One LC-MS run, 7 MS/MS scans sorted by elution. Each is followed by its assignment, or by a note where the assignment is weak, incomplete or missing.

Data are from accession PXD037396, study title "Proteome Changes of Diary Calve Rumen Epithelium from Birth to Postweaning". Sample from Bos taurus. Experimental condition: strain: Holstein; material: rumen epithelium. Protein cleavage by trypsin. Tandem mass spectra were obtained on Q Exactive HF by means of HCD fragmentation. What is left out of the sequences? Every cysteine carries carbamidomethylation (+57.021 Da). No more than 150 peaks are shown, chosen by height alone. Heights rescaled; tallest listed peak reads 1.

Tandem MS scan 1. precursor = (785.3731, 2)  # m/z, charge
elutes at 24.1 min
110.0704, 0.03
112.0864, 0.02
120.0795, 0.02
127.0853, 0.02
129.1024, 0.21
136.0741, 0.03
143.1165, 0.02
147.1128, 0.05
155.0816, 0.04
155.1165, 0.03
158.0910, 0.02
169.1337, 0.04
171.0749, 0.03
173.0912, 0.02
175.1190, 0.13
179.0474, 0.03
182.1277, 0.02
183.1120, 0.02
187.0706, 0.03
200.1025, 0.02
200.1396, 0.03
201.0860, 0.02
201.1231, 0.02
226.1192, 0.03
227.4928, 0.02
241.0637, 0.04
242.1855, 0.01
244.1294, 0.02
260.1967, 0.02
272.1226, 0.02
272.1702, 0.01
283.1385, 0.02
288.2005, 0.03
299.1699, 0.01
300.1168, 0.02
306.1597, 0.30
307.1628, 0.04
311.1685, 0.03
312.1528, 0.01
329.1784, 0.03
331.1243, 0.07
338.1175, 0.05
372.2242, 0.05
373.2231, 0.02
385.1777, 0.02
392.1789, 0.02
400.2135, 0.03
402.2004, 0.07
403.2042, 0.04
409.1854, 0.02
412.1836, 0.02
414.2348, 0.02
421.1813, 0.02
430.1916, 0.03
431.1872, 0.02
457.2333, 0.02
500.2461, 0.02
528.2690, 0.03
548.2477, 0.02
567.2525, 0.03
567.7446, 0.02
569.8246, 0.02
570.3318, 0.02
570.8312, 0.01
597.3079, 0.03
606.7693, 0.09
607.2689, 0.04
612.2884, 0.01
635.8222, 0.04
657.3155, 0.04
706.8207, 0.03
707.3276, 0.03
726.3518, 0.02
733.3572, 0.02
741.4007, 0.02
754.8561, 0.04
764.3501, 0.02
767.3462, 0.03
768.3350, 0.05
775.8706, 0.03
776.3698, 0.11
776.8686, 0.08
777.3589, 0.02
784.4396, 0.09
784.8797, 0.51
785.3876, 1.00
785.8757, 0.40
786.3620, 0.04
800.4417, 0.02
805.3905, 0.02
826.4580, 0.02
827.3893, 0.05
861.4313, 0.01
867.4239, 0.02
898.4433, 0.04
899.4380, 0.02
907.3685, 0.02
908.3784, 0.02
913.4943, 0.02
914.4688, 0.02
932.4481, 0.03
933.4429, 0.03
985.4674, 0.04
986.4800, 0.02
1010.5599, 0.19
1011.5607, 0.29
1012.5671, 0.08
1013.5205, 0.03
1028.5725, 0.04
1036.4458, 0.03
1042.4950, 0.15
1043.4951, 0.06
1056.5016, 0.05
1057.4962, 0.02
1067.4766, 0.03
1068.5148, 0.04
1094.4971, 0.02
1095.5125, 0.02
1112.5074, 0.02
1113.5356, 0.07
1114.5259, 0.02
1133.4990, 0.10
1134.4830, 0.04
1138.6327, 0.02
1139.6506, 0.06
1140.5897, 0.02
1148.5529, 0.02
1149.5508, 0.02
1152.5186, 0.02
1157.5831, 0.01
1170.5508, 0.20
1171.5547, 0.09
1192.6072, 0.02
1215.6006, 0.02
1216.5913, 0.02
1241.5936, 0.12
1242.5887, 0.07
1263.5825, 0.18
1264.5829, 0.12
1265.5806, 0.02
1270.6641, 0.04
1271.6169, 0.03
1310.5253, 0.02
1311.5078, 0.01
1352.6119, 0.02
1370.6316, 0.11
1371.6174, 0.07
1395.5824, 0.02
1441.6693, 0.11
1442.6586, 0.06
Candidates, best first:
1. LKDYEDLRDDMR with an M+1 precursor | 50%
Labelled peaks: {"112.0864": "imm(R-NH3)", "136.0741": "imm(Y)", "158.0910": "y1-NH3", "175.1190": "y1", "242.1855": "b2", "306.1597": "y2", "307.1628": "y2 iso1", "421.1813": "y3", "500.2461": "DLRD internal", "606.7693": "y9^2", "607.2689": "y9^2 iso1", "764.3501": "b6", "775.8706": "parent-H2O^2", "776.3698": "parent-NH3^2", "776.8686": "parent-NH3^2 iso1", "805.3905": "y6", "1148.5529": "b9", "1149.5508": "b9 iso1", "1263.5825": "b10", "1264.5829": "b10 iso1", "1265.5806": "b10 iso2", "1310.5253": "y10-NH3"}

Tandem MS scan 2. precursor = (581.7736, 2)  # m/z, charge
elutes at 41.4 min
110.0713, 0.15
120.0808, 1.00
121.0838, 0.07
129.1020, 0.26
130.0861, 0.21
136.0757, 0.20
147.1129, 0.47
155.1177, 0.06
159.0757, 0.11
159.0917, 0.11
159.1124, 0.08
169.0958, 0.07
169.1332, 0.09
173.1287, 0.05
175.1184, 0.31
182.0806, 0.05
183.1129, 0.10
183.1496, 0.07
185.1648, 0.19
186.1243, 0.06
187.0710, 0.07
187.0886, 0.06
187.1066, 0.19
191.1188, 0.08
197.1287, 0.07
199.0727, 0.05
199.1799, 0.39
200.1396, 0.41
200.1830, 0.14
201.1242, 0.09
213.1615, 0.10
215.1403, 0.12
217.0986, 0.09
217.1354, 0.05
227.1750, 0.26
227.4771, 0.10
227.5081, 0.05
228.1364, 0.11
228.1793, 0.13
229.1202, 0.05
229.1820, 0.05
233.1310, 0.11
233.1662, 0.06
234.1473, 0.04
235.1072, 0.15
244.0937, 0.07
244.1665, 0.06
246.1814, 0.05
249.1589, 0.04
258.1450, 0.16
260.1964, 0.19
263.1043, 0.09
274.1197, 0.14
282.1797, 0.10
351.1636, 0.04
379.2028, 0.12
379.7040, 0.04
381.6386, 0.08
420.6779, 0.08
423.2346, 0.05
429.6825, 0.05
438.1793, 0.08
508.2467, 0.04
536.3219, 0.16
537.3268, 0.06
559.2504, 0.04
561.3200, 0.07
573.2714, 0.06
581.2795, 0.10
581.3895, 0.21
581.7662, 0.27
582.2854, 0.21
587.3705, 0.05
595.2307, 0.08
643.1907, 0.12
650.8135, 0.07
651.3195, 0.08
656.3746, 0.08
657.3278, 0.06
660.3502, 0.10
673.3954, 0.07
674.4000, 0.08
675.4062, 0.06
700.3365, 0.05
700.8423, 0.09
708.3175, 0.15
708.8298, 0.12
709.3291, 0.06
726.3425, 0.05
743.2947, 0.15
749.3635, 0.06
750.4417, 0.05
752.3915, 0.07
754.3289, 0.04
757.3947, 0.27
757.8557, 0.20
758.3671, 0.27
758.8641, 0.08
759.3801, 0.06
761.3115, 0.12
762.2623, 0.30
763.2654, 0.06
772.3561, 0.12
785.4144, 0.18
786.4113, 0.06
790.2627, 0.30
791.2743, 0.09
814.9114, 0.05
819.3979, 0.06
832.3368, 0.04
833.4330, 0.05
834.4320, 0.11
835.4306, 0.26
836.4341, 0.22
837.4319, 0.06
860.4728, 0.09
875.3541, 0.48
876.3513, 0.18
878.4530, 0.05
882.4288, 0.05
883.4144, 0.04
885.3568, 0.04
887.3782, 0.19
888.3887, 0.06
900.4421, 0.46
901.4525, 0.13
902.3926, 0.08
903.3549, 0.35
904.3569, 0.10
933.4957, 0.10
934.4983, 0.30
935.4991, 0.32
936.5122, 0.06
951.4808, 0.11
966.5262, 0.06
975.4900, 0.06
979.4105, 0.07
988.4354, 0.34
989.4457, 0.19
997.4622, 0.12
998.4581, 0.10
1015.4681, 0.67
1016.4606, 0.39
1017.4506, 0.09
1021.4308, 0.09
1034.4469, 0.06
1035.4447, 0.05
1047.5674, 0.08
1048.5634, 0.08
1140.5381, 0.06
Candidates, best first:
1. FDDENFILK with a sodium ion in place of a proton (+21.982 Da); the site is not settled | 90%
Labelled peaks: {"120.0808": "imm(F)", "121.0838": "imm(F) iso1", "129.1020": "y1-H2O", "130.0861": "y1-NH3", "147.1129": "y1", "235.1072": "a2", "260.1964": "y2", "263.1043": "b2", "643.1907": "b5", "785.4144": "y6", "786.4113": "y6 iso1", "790.2627": "b6", "875.3541": "a7", "876.3513": "a7 iso1", "882.4288": "y7-H2O", "883.4144": "y7-NH3", "900.4421": "y7", "901.4525": "y7 iso1", "903.3549": "b7", "904.3569": "b7 iso1", "997.4622": "y8-H2O", "998.4581": "y8-H2O iso1", "1015.4681": "y8"}

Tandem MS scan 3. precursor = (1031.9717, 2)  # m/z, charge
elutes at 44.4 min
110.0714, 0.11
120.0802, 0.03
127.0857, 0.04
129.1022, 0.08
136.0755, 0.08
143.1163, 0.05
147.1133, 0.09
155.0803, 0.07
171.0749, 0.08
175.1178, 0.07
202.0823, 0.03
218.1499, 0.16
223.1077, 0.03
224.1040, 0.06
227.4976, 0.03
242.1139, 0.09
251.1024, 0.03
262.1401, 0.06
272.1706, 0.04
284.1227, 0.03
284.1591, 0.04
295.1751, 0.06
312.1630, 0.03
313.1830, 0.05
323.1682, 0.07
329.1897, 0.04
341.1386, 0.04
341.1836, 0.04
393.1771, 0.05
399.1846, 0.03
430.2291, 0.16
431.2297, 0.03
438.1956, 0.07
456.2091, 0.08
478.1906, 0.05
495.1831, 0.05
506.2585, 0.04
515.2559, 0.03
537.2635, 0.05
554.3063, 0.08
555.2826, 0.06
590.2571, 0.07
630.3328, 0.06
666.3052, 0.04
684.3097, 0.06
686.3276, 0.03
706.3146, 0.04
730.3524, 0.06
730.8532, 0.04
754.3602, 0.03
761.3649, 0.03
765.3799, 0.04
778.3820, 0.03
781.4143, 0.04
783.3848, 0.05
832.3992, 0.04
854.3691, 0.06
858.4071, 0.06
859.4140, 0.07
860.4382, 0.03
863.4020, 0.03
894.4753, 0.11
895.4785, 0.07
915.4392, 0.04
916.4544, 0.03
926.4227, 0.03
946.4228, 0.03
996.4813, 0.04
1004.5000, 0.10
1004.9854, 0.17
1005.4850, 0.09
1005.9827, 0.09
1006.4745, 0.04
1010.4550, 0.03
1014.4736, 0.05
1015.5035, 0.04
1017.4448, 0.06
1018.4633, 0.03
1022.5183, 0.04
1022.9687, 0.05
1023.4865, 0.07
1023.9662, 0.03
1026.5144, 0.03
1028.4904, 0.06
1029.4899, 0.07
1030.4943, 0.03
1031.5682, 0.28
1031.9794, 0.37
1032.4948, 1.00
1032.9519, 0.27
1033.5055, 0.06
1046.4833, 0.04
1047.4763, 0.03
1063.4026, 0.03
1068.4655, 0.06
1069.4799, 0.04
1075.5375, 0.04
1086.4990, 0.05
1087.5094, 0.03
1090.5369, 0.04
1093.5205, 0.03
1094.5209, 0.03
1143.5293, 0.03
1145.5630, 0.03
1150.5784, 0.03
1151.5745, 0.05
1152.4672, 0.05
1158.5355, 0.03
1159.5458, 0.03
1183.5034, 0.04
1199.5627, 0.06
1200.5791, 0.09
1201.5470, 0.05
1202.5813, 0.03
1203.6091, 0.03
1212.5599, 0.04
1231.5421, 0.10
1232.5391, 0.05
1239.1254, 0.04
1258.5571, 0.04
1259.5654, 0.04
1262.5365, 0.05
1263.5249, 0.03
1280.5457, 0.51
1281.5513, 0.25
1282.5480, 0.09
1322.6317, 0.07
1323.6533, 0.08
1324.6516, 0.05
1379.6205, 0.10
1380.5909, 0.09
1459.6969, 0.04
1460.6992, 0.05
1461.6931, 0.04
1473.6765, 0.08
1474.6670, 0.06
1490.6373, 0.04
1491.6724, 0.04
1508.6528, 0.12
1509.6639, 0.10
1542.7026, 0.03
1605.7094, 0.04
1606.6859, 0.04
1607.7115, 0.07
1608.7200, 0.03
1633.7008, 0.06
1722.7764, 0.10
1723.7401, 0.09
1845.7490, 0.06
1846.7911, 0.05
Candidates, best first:
1. GPSVDVEVPDVDLECPDAK and a sodium ion in place of a proton (+21.982 Da), position not fixed by the fragments | 90%
From protein: AHNAK nucleoprotein (AHNAK, A0A3Q1NE82)
Taxon: Bos taurus
Labelled peaks: {"127.0857": "a2", "129.1022": "y1-H2O", "147.1133": "y1", "155.0803": "b2", "218.1499": "y2", "224.1040": "b3-H2O", "242.1139": "b3", "251.1024": "D[Cation:Na]L internal", "284.1227": "PDA internal", "284.1591": "PSV internal", "323.1682": "b4-H2O", "341.1836": "b4", "399.1846": "PSVD internal", "430.2291": "y4", "431.2297": "y4 iso1", "438.1956": "b5-H2O", "456.2091": "b5", "537.2635": "b6-H2O", "555.2826": "b6", "590.2571": "y5", "666.3052": "b7-H2O", "684.3097": "b7", "765.3799": "b8-H2O", "783.3848": "b8", "832.3992": "y7", "946.4228": "y17-NH3^2", "1022.9687": "parent-H2O^2", "1068.4655": "y9", "1094.5209": "b11", "1183.5034": "y10", "1231.5421": "b12", "1232.5391": "b12 iso1", "1262.5365": "y11-H2O", "1280.5457": "y11", "1281.5513": "y11 iso1", "1282.5480": "y11 iso2", "1379.6205": "y12", "1473.6765": "b14", "1490.6373": "y13-H2O", "1508.6528": "y13", "1509.6639": "y13 iso1", "1605.7094": "a15", "1607.7115": "y14", "1608.7200": "y14 iso1", "1633.7008": "b15", "1722.7764": "y15", "1845.7490": "b17"}

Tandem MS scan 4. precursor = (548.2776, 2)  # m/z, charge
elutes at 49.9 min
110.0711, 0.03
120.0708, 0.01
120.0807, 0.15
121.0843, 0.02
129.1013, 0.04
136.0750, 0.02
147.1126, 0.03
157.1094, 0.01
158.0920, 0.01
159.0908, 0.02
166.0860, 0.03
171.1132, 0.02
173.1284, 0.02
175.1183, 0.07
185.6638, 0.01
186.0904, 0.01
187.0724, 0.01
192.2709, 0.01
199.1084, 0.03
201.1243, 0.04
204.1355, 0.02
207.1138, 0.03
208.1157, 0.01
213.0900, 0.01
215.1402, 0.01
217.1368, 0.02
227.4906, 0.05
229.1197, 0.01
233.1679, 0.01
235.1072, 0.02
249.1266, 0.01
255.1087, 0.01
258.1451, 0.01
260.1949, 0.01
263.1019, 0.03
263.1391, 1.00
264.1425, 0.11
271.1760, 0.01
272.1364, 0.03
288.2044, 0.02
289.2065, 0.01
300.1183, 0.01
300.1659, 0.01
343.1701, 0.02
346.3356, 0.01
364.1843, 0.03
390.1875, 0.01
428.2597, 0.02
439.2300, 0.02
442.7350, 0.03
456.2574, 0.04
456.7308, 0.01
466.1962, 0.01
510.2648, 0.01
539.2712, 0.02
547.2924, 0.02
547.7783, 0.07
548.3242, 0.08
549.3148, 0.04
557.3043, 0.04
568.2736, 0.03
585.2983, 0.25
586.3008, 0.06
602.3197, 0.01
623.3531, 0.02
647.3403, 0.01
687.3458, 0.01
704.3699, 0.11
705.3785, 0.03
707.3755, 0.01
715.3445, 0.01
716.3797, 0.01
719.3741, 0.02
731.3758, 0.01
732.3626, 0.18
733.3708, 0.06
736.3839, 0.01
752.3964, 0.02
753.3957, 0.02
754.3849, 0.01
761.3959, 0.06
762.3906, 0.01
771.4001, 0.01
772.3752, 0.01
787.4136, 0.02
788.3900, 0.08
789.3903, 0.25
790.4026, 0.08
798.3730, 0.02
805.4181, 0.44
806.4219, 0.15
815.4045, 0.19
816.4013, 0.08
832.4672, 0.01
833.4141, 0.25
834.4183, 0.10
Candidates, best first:
1. RDALEFTPF | 99%
Mods: none
Chemical formula: C51H74N12O15
Theoretical neutral mass: 1094.5397 Da
Error: +0.9 ppm
Backbone bonds with an ion: 7 of 8
Labelled peaks: {"120.0807": "imm(F)", "121.0843": "imm(F) iso1", "166.0860": "y1", "171.1132": "TP-CO internal", "187.0724": "DA internal", "199.1084": "TP internal", "255.1087": "b2-NH3", "263.1391": "y2", "264.1425": "y2 iso1", "272.1364": "b2", "343.1701": "b3", "364.1843": "y3", "428.2597": "a4", "439.2300": "b4-NH3", "456.2574": "b4", "456.7308": "b8-H2O^2", "539.2712": "parent-H2O^2", "557.3043": "a5", "568.2736": "b5-NH3", "585.2983": "b5", "586.3008": "b5 iso1", "704.3699": "a6", "705.3785": "a6 iso1", "715.3445": "b6-NH3", "732.3626": "b6", "733.3708": "b6 iso1", "753.3957": "y6", "805.4181": "a7", "806.4219": "a7 iso1", "815.4045": "b7-H2O", "816.4013": "b7-H2O iso1", "833.4141": "b7", "834.4183": "b7 iso1"}

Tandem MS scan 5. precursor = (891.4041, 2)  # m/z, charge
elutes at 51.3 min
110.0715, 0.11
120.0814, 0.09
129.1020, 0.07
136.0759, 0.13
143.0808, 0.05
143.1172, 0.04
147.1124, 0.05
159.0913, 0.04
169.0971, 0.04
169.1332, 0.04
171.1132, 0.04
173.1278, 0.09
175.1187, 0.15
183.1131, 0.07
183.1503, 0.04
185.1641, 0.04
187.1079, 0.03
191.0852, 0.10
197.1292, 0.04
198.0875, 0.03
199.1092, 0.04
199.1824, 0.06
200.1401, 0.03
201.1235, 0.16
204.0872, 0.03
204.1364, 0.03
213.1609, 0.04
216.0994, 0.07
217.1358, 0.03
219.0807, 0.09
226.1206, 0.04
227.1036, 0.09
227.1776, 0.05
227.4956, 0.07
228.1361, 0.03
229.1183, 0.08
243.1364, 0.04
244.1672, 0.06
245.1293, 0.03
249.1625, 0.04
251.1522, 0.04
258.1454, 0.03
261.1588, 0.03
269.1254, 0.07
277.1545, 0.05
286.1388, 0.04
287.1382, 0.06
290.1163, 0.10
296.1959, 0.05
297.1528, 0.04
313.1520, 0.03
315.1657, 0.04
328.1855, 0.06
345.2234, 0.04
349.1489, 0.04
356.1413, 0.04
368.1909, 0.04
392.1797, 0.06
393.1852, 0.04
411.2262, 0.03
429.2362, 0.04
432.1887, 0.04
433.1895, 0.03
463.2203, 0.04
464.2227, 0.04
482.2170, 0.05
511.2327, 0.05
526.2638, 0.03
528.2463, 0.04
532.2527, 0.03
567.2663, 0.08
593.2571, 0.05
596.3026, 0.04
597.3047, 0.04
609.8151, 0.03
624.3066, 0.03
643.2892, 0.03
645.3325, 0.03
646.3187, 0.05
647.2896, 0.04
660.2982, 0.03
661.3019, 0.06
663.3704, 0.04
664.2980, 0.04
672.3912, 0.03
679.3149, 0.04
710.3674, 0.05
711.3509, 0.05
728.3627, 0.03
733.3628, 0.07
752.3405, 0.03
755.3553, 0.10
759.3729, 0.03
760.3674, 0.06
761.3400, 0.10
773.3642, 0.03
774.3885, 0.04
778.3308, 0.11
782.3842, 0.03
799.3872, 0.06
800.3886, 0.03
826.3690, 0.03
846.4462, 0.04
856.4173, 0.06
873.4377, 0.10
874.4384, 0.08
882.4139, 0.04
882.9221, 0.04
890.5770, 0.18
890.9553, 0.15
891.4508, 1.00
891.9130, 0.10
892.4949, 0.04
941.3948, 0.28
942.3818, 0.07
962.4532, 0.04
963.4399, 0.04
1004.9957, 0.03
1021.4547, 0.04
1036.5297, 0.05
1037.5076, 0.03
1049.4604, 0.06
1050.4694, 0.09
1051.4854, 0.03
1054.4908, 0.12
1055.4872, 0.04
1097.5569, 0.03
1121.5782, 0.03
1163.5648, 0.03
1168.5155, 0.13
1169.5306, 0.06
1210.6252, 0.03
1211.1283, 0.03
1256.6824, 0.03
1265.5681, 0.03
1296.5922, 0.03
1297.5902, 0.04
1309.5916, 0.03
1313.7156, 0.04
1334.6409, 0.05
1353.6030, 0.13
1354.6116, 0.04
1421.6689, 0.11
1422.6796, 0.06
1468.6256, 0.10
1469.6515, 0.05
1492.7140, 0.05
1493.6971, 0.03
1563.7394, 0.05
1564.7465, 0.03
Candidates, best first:
1. SMAASGNLGHTPFIDEL and a sodium ion in place of a proton (+21.982 Da), position not fixed by the fragments | 90%
Labelled peaks: {"110.0715": "imm(H)", "120.0814": "imm(F)", "191.0852": "a2", "198.0875": "ASG-H2O internal", "216.0994": "ASG internal", "219.0807": "b2", "243.1364": "y2-H2O", "290.1163": "b3", "393.1852": "GHTP internal", "511.2327": "y4", "711.3509": "y13^2", "752.3405": "b15-H2O^2", "755.3553": "y6", "761.3400": "b15^2", "773.3642": "y15-H2O^2", "782.3842": "y15^2", "856.4173": "y7", "882.4139": "parent-H2O^2", "882.9221": "parent-H2O^2 iso1", "1050.4694": "y9", "1163.5648": "y10", "1334.6409": "y12", "1421.6689": "y13", "1422.6796": "y13 iso1", "1492.7140": "y14", "1563.7394": "y15", "1564.7465": "y15 iso1"}

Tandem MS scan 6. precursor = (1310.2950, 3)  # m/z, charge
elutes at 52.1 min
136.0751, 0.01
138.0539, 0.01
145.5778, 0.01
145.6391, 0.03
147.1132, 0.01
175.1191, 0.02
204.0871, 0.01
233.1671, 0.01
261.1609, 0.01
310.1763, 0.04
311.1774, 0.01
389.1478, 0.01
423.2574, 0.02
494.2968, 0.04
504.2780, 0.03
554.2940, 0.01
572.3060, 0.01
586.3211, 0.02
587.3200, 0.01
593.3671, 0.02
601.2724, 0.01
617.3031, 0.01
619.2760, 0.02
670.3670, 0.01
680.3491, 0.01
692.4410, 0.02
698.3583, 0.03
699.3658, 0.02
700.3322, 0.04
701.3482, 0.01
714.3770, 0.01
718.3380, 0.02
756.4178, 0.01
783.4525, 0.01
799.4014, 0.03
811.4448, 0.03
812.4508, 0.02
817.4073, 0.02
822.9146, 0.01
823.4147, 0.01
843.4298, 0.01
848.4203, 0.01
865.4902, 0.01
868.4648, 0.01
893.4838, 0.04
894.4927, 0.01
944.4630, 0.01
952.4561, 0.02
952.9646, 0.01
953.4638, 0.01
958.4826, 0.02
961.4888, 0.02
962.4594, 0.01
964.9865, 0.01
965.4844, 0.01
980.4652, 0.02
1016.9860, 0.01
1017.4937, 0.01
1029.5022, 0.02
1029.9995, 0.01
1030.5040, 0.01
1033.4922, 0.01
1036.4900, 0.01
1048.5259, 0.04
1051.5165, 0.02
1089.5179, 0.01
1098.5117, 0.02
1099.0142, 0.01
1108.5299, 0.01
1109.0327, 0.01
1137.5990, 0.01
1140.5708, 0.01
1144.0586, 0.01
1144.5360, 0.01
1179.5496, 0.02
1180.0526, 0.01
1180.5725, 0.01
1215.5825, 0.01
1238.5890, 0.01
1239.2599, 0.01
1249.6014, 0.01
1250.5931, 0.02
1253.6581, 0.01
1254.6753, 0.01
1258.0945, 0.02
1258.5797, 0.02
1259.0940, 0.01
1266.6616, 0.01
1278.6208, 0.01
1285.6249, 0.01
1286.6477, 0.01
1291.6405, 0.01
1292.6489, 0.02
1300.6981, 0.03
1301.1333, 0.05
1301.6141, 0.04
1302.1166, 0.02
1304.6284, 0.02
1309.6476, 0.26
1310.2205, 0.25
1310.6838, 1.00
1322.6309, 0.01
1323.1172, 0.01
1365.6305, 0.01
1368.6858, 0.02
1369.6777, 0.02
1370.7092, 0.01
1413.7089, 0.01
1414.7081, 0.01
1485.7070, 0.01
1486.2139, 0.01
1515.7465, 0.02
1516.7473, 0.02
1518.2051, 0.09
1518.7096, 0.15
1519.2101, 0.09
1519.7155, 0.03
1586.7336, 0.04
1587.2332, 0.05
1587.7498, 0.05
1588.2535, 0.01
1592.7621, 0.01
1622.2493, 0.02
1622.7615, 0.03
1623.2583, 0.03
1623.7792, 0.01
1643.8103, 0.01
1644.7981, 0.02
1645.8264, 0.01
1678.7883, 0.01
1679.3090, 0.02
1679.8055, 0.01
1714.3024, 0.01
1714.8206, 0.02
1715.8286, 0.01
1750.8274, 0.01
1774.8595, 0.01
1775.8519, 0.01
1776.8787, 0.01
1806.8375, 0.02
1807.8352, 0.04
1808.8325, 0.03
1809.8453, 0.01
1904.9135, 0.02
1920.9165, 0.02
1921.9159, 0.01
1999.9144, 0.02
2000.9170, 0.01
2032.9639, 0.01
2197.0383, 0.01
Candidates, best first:
1. LTASQALAHPFFEPFRDPEEETEAQQPLEDSLER with an M+1 precursor | 90%
Mods: none
Chemical formula: C173H259N45O60
Theoretical neutral mass: 3926.8599 Da
Backbone bonds with an ion: 16 of 33
From protein: Mitogen-activated protein kinase 13 (MAPK13, Q3T0N5)
Taxon: Bos taurus
Labelled peaks: {"175.1191": "y1", "504.2780": "y4", "554.2940": "b6-H2O", "572.3060": "b6", "698.3583": "b13-H2O^2", "756.4178": "b8", "843.4298": "y7-H2O", "865.4902": "a9", "893.4838": "b9", "894.4927": "b9 iso1", "958.4826": "y8", "964.9865": "b17^2", "965.4844": "b17^2 iso1", "1137.5990": "b11", "1238.5890": "y32^3", "1258.0945": "y21^2", "1266.6616": "b12-H2O", "1285.6249": "y11", "1322.6309": "y22^2", "1413.7089": "b13", "1414.7081": "b13 iso1", "1485.7070": "b26^2", "1486.2139": "b26^2 iso1", "1515.7465": "y13", "1516.7473": "y13 iso1", "1518.2051": "y25^2", "1518.7096": "y25^2 iso1", "1519.2101": "y25^2 iso2", "1519.7155": "y25^2 iso3", "1586.7336": "y26^2", "1587.2332": "y26^2 iso1", "1622.2493": "y27^2", "1622.7615": "y27^2 iso1", "1623.2583": "y27^2 iso2", "1644.7981": "y14", "1678.7883": "y28^2", "1714.3024": "y29^2", "1999.9144": "y17", "2000.9170": "y17 iso1"}

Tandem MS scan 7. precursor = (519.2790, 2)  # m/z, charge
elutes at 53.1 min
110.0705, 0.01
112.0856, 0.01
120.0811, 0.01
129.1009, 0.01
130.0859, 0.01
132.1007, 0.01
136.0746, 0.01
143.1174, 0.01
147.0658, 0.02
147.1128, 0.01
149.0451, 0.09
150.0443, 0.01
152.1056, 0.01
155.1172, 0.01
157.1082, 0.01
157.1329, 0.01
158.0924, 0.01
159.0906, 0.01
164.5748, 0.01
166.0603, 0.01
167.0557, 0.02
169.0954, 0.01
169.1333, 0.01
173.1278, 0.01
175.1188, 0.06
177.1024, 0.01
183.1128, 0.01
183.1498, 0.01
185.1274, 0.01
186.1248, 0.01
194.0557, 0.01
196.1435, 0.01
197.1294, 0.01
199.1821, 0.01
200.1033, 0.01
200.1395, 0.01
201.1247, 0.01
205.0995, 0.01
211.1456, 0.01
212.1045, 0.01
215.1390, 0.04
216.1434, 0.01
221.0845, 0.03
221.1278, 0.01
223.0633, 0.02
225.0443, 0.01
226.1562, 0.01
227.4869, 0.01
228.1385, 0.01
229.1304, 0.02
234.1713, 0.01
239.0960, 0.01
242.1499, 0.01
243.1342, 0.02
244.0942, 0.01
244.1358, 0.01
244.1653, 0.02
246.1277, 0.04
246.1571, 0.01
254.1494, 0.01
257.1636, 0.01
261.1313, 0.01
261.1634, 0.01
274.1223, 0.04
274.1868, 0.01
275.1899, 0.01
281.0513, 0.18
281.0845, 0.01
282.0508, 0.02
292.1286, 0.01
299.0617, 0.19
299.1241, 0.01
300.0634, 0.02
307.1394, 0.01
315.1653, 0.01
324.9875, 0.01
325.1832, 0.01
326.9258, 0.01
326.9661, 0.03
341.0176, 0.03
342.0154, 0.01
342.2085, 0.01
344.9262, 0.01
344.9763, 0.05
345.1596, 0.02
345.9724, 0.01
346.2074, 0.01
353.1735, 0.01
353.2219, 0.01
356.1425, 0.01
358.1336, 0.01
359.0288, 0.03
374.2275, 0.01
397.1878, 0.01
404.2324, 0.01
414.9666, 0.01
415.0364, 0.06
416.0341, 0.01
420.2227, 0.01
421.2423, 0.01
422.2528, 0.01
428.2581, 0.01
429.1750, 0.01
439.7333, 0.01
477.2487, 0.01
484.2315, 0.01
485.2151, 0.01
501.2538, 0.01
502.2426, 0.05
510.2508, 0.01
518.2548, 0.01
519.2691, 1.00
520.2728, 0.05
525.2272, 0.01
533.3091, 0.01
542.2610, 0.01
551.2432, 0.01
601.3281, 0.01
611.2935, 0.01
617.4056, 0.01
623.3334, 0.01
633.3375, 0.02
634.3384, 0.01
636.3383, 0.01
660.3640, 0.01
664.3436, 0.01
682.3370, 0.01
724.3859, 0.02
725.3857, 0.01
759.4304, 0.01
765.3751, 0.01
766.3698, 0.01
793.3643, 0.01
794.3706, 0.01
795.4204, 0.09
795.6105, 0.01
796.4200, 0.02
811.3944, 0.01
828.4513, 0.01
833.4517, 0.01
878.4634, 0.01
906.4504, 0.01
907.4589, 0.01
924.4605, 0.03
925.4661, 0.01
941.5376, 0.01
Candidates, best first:
1. LEATINELI with a sodium ion in place of a proton (+21.982 Da); the site is not settled | 40%
Labelled peaks: {"132.1007": "y1", "215.1390": "a2", "216.1434": "a2 iso1", "243.1342": "b2", "244.1358": "b2 iso1", "510.2508": "y4", "623.3334": "y5", "724.3859": "y6", "725.3857": "y6 iso1", "765.3751": "a7", "793.3643": "b7", "794.3706": "b7 iso1", "795.4204": "y7", "796.4200": "y7 iso1", "906.4504": "b8", "907.4589": "b8 iso1", "924.4605": "y8", "925.4661": "y8 iso1"}